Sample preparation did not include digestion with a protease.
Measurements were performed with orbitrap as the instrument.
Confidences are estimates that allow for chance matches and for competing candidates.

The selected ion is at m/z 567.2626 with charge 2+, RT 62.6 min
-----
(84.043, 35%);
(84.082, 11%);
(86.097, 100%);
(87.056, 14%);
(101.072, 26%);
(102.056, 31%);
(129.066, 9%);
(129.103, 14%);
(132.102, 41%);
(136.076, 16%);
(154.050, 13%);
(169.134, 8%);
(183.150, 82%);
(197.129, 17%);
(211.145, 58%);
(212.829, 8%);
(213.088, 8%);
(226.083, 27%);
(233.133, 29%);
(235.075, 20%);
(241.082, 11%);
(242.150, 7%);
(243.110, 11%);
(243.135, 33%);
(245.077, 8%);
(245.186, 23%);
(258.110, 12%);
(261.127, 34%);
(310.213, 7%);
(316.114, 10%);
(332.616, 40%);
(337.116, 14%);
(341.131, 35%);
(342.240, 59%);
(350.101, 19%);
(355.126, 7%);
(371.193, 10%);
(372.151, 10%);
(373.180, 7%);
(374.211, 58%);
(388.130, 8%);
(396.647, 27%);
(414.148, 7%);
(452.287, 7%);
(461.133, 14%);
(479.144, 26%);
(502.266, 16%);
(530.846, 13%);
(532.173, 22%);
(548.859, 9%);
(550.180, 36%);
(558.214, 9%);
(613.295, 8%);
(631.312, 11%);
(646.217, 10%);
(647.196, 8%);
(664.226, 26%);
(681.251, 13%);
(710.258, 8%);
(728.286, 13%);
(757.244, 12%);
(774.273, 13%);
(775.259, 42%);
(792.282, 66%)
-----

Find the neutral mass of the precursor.
Evaluating 2 × (m/z − 1.00728) gives 1132.511 Da.

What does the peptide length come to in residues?
Residue count: 10.

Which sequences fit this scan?
SM(+15.99)DEANQPLL
ID confidence: 0.99
Alternative assignments: none close

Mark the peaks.
86.10 [imm. L/I]; 87.06 [imm. N]; 101.07 [imm. Q]; 102.06 [imm. E]; 132.10 [y1]; 235.08 [b2]; 245.19 [y2]; 316.11 [internal DEA]; 342.24 [y3]; 350.10 [b3]; 452.29 [y4-H2O]; 461.13 [b4-H2O]; 479.14 [b4]; 532.17 [b5-H2O]; 550.18 [b5]; 646.22 [b6-H2O]; 647.20 [b6-NH3]; 664.23 [b6]; 728.29 [b7-CH4SO]; 774.27 [b7-H2O]; 775.26 [b7-NH3]; 792.28 [b7]

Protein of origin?
5,6-dihydroxyindole-2-carboxylic acid oxidase (TYRP1, P17643), residues 506 to 515.

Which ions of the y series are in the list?
y1, y2 and y3.

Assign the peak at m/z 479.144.
At m/z 479.144: b4, corresponding to the first 4 residues (SMDE), charge 1+.

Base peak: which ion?
The peak at m/z 86.097 is imm. L/I: the immonium ion of leucine or isoleucine.